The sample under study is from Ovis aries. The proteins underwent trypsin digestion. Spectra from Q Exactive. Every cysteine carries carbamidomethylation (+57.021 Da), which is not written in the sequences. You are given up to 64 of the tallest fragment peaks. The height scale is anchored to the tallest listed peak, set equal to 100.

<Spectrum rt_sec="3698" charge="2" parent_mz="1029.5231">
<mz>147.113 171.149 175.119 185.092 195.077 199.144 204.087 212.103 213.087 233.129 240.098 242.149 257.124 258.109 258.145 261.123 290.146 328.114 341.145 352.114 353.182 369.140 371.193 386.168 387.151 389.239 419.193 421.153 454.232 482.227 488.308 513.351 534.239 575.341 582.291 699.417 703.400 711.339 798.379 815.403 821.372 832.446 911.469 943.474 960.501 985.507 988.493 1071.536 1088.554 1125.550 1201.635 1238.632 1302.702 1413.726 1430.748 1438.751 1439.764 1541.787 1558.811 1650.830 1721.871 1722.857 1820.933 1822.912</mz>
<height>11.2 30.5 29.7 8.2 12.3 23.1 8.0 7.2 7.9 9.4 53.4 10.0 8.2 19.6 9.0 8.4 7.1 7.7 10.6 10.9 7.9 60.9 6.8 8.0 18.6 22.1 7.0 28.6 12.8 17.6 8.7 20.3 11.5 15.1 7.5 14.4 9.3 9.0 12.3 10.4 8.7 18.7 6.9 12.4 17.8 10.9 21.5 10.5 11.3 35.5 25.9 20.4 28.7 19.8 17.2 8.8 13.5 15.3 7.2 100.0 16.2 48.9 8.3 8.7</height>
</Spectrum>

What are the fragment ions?
147.113 = y1+ | 240.098 = b2-H2O+ | 242.149 = internal-LQ | 257.124 = internal-QQ | 258.109 = b2+ | 258.145 = y2-H2O+ | 353.182 = internal-QEL-H2O | 369.140 = b3-H2O+ | 371.193 = internal-QEL | 386.168 = internal-QQE | 387.151 = b3+ | 389.239 = y3+ | 482.227 = b4-H2O+ | 488.308 = y4+ | 575.341 = y5+ | 703.400 = y6+ | 832.446 = y7+ | 943.474 = y8-NH3+ | 960.501 = y8+ | 1071.536 = y9-NH3+ | 1088.554 = y9+ | 1201.635 = y10+ | 1302.702 = y11+ | 1413.726 = y12-NH3+ | 1430.748 = y12+ | 1541.787 = y13-NH3+ | 1558.811 = y13+

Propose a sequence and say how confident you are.
EQELQQTLQQEQSVLEK, 0.99

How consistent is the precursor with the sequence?
Calculation gives m/z 1029.5211, hence an error of +1.9 ppm.

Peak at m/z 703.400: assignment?
m/z 703.400 is labelled y6+, which refers to the last 6 residues (QSVLEK), charge 1+.

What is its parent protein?
Plectin (PLEC, A0AC11DDR3), residues 2188 to 2204 (not unique: other genes encoding it, 1).

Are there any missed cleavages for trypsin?
None were missed.